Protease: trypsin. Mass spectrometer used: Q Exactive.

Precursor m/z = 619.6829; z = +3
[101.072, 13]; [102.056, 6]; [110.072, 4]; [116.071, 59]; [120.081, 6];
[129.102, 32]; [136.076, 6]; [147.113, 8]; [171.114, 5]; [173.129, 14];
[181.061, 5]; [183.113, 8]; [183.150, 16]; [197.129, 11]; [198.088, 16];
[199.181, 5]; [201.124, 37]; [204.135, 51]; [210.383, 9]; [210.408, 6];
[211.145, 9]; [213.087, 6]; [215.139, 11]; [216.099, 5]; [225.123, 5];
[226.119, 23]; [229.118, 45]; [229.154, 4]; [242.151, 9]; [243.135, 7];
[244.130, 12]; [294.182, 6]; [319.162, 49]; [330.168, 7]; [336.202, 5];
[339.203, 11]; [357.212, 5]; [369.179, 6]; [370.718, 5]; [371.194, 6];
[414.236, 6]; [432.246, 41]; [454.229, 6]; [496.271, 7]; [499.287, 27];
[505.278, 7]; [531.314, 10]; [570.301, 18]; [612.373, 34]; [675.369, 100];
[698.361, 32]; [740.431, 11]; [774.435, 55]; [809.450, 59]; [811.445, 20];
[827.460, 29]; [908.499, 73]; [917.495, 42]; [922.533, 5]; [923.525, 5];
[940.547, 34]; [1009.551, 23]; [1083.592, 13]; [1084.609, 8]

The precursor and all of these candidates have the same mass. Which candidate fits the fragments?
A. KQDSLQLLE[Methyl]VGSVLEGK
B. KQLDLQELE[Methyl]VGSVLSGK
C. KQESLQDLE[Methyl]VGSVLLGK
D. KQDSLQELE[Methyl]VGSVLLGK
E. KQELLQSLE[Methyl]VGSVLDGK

KQELLQSLE[Methyl]VGSVLDGK, option E. Compare the matched b and y ions: 3 for A, 4 for B, 3 for C, 3 for D and 15 for E.

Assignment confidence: 90%
Marked peaks:
147.113  y1
204.135  y2
319.162  y3
432.246  y4
531.314  y5
675.369  y7
774.435  y8
917.495  y9
499.287  b4
612.373  b5
740.431  b6
370.718  b6^2+
827.460  b7
414.236  b7^2+
940.547  b8
129.102  y1-H2O
120.081  b2-H2O^2+
369.179  b3-NH3
809.450  b7-H2O
922.533  b8-H2O
923.525  b8-NH3
173.129  int. SL-CO
183.113  int. SL-H2O
198.088  int. QS-H2O
201.124  int. SL
215.139  int. EL-CO
216.099  int. QS
225.123  int. EL-H2O
226.119  int. VGS-H2O
229.118  int. LD
242.151  int. LQ
243.135  int. EL
244.130  int. VGS
357.212  int. GSVL
371.194  int. QEL
101.072  imm(Q)
102.056  imm(E)